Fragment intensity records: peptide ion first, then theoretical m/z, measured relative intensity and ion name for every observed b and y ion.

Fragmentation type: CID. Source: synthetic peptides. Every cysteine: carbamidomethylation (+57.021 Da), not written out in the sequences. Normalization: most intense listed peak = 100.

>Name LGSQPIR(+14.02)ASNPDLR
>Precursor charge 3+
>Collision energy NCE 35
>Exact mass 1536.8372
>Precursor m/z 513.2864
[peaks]
Mz:171.113; rel_int:2; label:b2
Mz:250.645; rel_int:2; label:y4²⁺
Mz:258.145; rel_int:1; label:b3
Mz:288.203; rel_int:27; label:y2
Mz:351.182; rel_int:1; label:y6²⁺
Mz:383.732; rel_int:1; label:b7²⁺
Mz:386.203; rel_int:8; label:b4
Mz:419.251; rel_int:1; label:b8²⁺
Mz:462.767; rel_int:3; label:b9²⁺
Mz:471.759; rel_int:3; label:y8²⁺
Mz:483.256; rel_int:2; label:b5
Mz:500.283; rel_int:8; label:y4
Mz:519.788; rel_int:4; label:b10²⁺
Mz:528.301; rel_int:2; label:y9²⁺
Mz:568.315; rel_int:1; label:b11²⁺
Mz:576.828; rel_int:100; label:y10²⁺
Mz:596.340; rel_int:1; label:b6
Mz:614.326; rel_int:3; label:y5
Mz:625.828; rel_int:24; label:b12²⁺
Mz:640.857; rel_int:11; label:y11²⁺
Mz:684.373; rel_int:26; label:y12²⁺
Mz:701.358; rel_int:1; label:y6
Mz:712.884; rel_int:29; label:y13²⁺
$$$$

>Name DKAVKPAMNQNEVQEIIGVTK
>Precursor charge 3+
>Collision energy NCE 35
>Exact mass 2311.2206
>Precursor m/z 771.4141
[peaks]
Mz:244.129; rel_int:6; label:b2
Mz:248.160; rel_int:10; label:y2
Mz:271.668; rel_int:5; label:b5²⁺
Mz:315.166; rel_int:7; label:b3
Mz:347.229; rel_int:6; label:y3
Mz:355.713; rel_int:4; label:b7²⁺
Mz:404.250; rel_int:23; label:y4
Mz:414.235; rel_int:22; label:b4
Mz:421.234; rel_int:5; label:b8²⁺
Mz:444.263; rel_int:6; label:y8²⁺
Mz:478.255; rel_int:2; label:b9²⁺
Mz:493.798; rel_int:5; label:y9²⁺
Mz:517.334; rel_int:25; label:y5
Mz:542.330; rel_int:24; label:b5
Mz:558.319; rel_int:2; label:y10²⁺
Mz:599.306; rel_int:25; label:b11²⁺
Mz:615.340; rel_int:12; label:y11²⁺
Mz:630.419; rel_int:28; label:y6
Mz:639.382; rel_int:11; label:b6
Mz:663.827; rel_int:31; label:b12²⁺
Mz:679.370; rel_int:25; label:y12²⁺
Mz:710.420; rel_int:17; label:b7
Mz:713.361; rel_int:36; label:b13²⁺
Mz:736.391; rel_int:27; label:y13²⁺
Mz:759.461; rel_int:93; label:y7
Mz:777.391; rel_int:5; label:b14²⁺
Mz:801.911; rel_int:7; label:y14²⁺
Mz:837.430; rel_int:11; label:y15²⁺
Mz:841.460; rel_int:35; label:b8
Mz:885.956; rel_int:41; label:y16²⁺
Mz:887.520; rel_int:75; label:y8
Mz:898.454; rel_int:28; label:b16²⁺
Mz:950.004; rel_int:48; label:y17²⁺
Mz:955.503; rel_int:40; label:b9
Mz:983.507; rel_int:12; label:b18²⁺
Mz:986.588; rel_int:71; label:y9
Mz:999.538; rel_int:37; label:y18²⁺
Mz:1033.041; rel_int:52; label:b19²⁺
Mz:1035.057; rel_int:100; label:y19²⁺
Mz:1083.562; rel_int:28; label:b10
Mz:1099.104; rel_int:6; label:y20²⁺
Mz:1115.631; rel_int:22; label:y10
Mz:1197.604; rel_int:4; label:b11
Mz:1229.674; rel_int:19; label:y11
Mz:1326.647; rel_int:4; label:b12
Mz:1425.715; rel_int:2; label:b13
Mz:1471.775; rel_int:1; label:y13
$$$$

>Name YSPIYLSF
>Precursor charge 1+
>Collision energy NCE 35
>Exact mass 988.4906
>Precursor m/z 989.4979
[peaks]
Mz:461.239; rel_int:12; label:b4
Mz:529.266; rel_int:9; label:y4
Mz:624.303; rel_int:31; label:b5
Mz:737.387; rel_int:100; label:b6
Mz:739.403; rel_int:97; label:y6
Mz:824.419; rel_int:63; label:b7
Mz:826.435; rel_int:1; label:y7
$$$$

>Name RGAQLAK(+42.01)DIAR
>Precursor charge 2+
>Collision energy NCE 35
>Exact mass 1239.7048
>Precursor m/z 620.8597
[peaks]
Mz:175.119; rel_int:2; label:y1
Mz:246.156; rel_int:1; label:y2
Mz:358.208; rel_int:1; label:y6²⁺
Mz:359.240; rel_int:62; label:y3
Mz:384.230; rel_int:1; label:b7²⁺
Mz:413.226; rel_int:2; label:b4
Mz:414.751; rel_int:1; label:y7²⁺
Mz:441.743; rel_int:2; label:b8²⁺
Mz:474.267; rel_int:4; label:y4
Mz:498.285; rel_int:3; label:b9²⁺
Mz:526.310; rel_int:4; label:b5
Mz:597.347; rel_int:7; label:b6
Mz:644.373; rel_int:1; label:y5
Mz:715.410; rel_int:10; label:y6
Mz:767.452; rel_int:8; label:b7
Mz:828.494; rel_int:4; label:y7
Mz:882.479; rel_int:100; label:b8
Mz:956.552; rel_int:1; label:y8
Mz:995.563; rel_int:9; label:b9
Mz:1027.589; rel_int:2; label:y9
Mz:1066.600; rel_int:13; label:b10
Mz:1084.611; rel_int:12; label:y10
$$$$

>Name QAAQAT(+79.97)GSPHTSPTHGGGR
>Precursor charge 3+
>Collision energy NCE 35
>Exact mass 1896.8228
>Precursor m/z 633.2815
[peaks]
Mz:200.103; rel_int:7; label:b2
Mz:271.140; rel_int:5; label:b3
Mz:289.162; rel_int:1; label:y3
Mz:292.649; rel_int:2; label:y6²⁺
Mz:341.175; rel_int:6; label:y7²⁺
Mz:346.183; rel_int:2; label:y4
Mz:384.691; rel_int:17; label:y8²⁺
Mz:399.199; rel_int:3; label:b4
Mz:435.215; rel_int:7; label:y9²⁺
Mz:470.236; rel_int:2; label:b5
Mz:483.242; rel_int:3; label:y5
Mz:503.744; rel_int:8; label:y10²⁺
Mz:515.211; rel_int:2; label:b10²⁺
Mz:552.271; rel_int:100; label:y11²⁺
Mz:565.735; rel_int:5; label:b11²⁺
Mz:584.290; rel_int:9; label:y6
Mz:609.251; rel_int:21; label:b12²⁺
Mz:624.297; rel_int:74; label:y13²⁺
Mz:651.250; rel_int:2; label:b6
Mz:657.777; rel_int:3; label:b13²⁺
Mz:681.343; rel_int:14; label:y7
Mz:708.271; rel_int:1; label:b7
Mz:714.804; rel_int:45; label:y14²⁺
Mz:750.323; rel_int:80; label:y15²⁺
Mz:768.375; rel_int:9; label:y8
Mz:776.831; rel_int:8; label:b15²⁺
Mz:795.303; rel_int:3; label:b8
Mz:805.341; rel_int:18; label:b16²⁺
Mz:814.352; rel_int:8; label:y16²⁺
Mz:833.852; rel_int:3; label:b17²⁺
Mz:849.871; rel_int:38; label:y17²⁺
Mz:862.363; rel_int:2; label:b18²⁺
Mz:869.422; rel_int:7; label:y9
Mz:885.389; rel_int:3; label:y18²⁺
Mz:892.356; rel_int:1; label:b9
Mz:1006.481; rel_int:2; label:y10
$$$$

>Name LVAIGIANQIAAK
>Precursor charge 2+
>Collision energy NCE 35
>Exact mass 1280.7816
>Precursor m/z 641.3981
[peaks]
Mz:213.160; rel_int:10; label:b2
Mz:218.150; rel_int:7; label:y2
Mz:284.197; rel_int:20; label:b3
Mz:289.187; rel_int:12; label:y3
Mz:397.281; rel_int:12; label:b4
Mz:402.271; rel_int:10; label:y4
Mz:414.751; rel_int:1; label:y8²⁺
Mz:443.261; rel_int:2; label:y9²⁺
Mz:454.302; rel_int:16; label:b5
Mz:499.803; rel_int:15; label:y10²⁺
Mz:530.330; rel_int:5; label:y5
Mz:535.322; rel_int:38; label:y11²⁺
Mz:567.386; rel_int:25; label:b6
Mz:584.856; rel_int:3; label:y12²⁺
Mz:715.410; rel_int:60; label:y7
Mz:752.466; rel_int:2; label:b8
Mz:828.494; rel_int:21; label:y8
Mz:880.525; rel_int:8; label:b9
Mz:885.515; rel_int:100; label:y9
Mz:993.609; rel_int:15; label:b10
Mz:998.599; rel_int:15; label:y10
Mz:1064.646; rel_int:15; label:b11
Mz:1069.636; rel_int:19; label:y11
Mz:1135.683; rel_int:10; label:b12
$$$$

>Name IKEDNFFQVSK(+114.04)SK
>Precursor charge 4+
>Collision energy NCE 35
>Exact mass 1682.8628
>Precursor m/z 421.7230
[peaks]
Mz:147.113; rel_int:2; label:y1
Mz:234.145; rel_int:18; label:y2
Mz:242.186; rel_int:3; label:b2
Mz:243.632; rel_int:3; label:b4²⁺
Mz:282.161; rel_int:15; label:y4²⁺
Mz:300.653; rel_int:9; label:b5²⁺
Mz:313.175; rel_int:13; label:y7³⁺
Mz:331.695; rel_int:22; label:y5²⁺
Mz:362.198; rel_int:13; label:y8³⁺
Mz:371.229; rel_int:2; label:b3
Mz:374.187; rel_int:29; label:b6²⁺
Mz:395.725; rel_int:16; label:y6²⁺
Mz:400.212; rel_int:3; label:y9³⁺
Mz:447.721; rel_int:10; label:b7²⁺
Mz:469.259; rel_int:100; label:y7²⁺
Mz:476.283; rel_int:48; label:y3
Mz:481.569; rel_int:2; label:y11³⁺
Mz:484.249; rel_int:3; label:b11³⁺
Mz:486.256; rel_int:8; label:b4
Mz:511.751; rel_int:60; label:b8²⁺
Mz:513.260; rel_int:10; label:b12³⁺
Mz:524.267; rel_int:88; label:y12³⁺
Mz:542.793; rel_int:32; label:y8²⁺
Mz:561.285; rel_int:22; label:b9²⁺
Mz:563.315; rel_int:80; label:y4
Mz:600.299; rel_int:10; label:b5
Mz:604.801; rel_int:1; label:b10²⁺
Mz:662.383; rel_int:24; label:y5
Mz:747.367; rel_int:10; label:b6
Mz:790.442; rel_int:2; label:y6
Mz:894.436; rel_int:5; label:b7
Mz:1022.494; rel_int:2; label:b8
$$$$

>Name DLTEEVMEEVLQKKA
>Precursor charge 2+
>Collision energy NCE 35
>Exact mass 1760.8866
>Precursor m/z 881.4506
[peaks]
Mz:330.166; rel_int:5; label:b3
Mz:346.245; rel_int:17; label:y3
Mz:459.209; rel_int:9; label:b4
Mz:472.774; rel_int:4; label:y8²⁺
Mz:474.303; rel_int:17; label:y4
Mz:587.388; rel_int:42; label:y5
Mz:588.251; rel_int:32; label:b5
Mz:652.350; rel_int:18; label:y11²⁺
Mz:686.456; rel_int:30; label:y6
Mz:687.320; rel_int:43; label:b6
Mz:716.871; rel_int:28; label:y12²⁺
Mz:767.395; rel_int:73; label:y13²⁺
Mz:772.879; rel_int:11; label:b13²⁺
Mz:815.499; rel_int:49; label:y7
Mz:818.360; rel_int:18; label:b7
Mz:823.937; rel_int:70; label:y14²⁺
Mz:836.927; rel_int:39; label:b14²⁺
Mz:944.541; rel_int:49; label:y8
Mz:947.403; rel_int:25; label:b8
Mz:1075.582; rel_int:100; label:y9
Mz:1076.445; rel_int:74; label:b9
Mz:1174.650; rel_int:62; label:y10
Mz:1175.514; rel_int:82; label:b10
Mz:1288.598; rel_int:28; label:b11
Mz:1303.693; rel_int:32; label:y11
Mz:1416.656; rel_int:8; label:b12
Mz:1432.735; rel_int:11; label:y12
Mz:1533.783; rel_int:5; label:y13
Mz:1544.751; rel_int:4; label:b13
$$$$

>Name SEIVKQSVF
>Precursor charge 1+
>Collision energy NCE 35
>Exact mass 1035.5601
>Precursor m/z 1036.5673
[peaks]
Mz:330.166; rel_int:8; label:b3
Mz:429.234; rel_int:14; label:b4
Mz:480.245; rel_int:2; label:y4
Mz:557.329; rel_int:6; label:b5
Mz:608.340; rel_int:17; label:y5
Mz:685.388; rel_int:40; label:b6
Mz:707.409; rel_int:8; label:y6
Mz:772.420; rel_int:19; label:b7
Mz:820.493; rel_int:7; label:y7
Mz:871.488; rel_int:100; label:b8
$$$$

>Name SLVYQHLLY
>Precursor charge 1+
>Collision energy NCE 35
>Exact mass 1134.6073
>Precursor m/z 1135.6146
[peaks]
Mz:545.308; rel_int:8; label:y4
Mz:673.367; rel_int:2; label:y5
Mz:728.373; rel_int:22; label:b6
Mz:836.430; rel_int:5; label:y6
Mz:841.457; rel_int:86; label:b7
Mz:935.499; rel_int:3; label:y7
Mz:954.541; rel_int:100; label:b8
$$$$

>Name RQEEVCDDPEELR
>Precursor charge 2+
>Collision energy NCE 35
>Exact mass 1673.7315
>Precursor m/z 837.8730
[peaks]
Mz:288.203; rel_int:6; label:y2
Mz:414.210; rel_int:1; label:b3
Mz:417.246; rel_int:4; label:y3
Mz:543.252; rel_int:3; label:b4
Mz:642.321; rel_int:1; label:b5
Mz:643.341; rel_int:100; label:y5
Mz:758.368; rel_int:16; label:y6
Mz:759.822; rel_int:4; label:y12²⁺
Mz:802.351; rel_int:1; label:b6
Mz:917.378; rel_int:26; label:b7
Mz:1032.405; rel_int:97; label:b8
Mz:1033.426; rel_int:36; label:y8
Mz:1132.494; rel_int:2; label:y9
Mz:1258.500; rel_int:3; label:b10
Mz:1261.536; rel_int:1; label:y10
Mz:1387.543; rel_int:5; label:b11
Mz:1500.627; rel_int:2; label:b12
$$$$

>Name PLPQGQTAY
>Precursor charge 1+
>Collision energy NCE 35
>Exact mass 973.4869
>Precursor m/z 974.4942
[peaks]
Mz:436.255; rel_int:3; label:b4
Mz:621.336; rel_int:7; label:b6
Mz:722.383; rel_int:4; label:b7
Mz:764.357; rel_int:100; label:y7
Mz:793.420; rel_int:15; label:b8
Mz:877.441; rel_int:2; label:y8
$$$$

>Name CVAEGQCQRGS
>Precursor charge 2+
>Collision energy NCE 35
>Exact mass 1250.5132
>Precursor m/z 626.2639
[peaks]
Mz:260.106; rel_int:23; label:b2
Mz:319.172; rel_int:14; label:y3
Mz:331.143; rel_int:27; label:b3
Mz:396.674; rel_int:2; label:y7²⁺
Mz:447.231; rel_int:31; label:y4
Mz:460.186; rel_int:25; label:b4
Mz:461.196; rel_int:10; label:y8²⁺
Mz:496.714; rel_int:16; label:y9²⁺
Mz:517.208; rel_int:14; label:b5
Mz:545.232; rel_int:42; label:b9²⁺
Mz:546.249; rel_int:20; label:y10²⁺
Mz:573.743; rel_int:77; label:b10²⁺
Mz:607.262; rel_int:53; label:y5
Mz:645.266; rel_int:13; label:b6
Mz:735.320; rel_int:12; label:y6
Mz:792.342; rel_int:68; label:y7
Mz:805.297; rel_int:4; label:b7
Mz:921.384; rel_int:46; label:y8
Mz:933.355; rel_int:4; label:b8
Mz:992.421; rel_int:100; label:y9
Mz:1091.490; rel_int:2; label:y10
$$$$